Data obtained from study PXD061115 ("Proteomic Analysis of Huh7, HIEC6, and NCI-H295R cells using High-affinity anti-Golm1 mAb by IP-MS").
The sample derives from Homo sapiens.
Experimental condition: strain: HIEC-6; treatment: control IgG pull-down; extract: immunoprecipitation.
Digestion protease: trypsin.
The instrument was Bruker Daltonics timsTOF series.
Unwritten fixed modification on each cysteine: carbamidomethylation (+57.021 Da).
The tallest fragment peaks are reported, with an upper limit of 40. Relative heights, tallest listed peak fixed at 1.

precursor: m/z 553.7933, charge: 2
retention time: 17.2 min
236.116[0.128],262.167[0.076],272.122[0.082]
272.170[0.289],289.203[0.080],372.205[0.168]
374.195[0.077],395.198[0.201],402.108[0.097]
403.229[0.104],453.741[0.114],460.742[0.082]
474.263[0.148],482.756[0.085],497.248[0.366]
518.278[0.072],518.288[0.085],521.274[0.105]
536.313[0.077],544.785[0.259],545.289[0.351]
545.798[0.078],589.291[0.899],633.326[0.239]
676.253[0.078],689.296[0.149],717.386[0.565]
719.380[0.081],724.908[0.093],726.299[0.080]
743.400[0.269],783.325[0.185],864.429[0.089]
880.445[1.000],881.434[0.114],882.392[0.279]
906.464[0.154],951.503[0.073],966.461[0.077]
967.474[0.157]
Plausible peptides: not identified
Precursor neutral mass: 1105.572 Da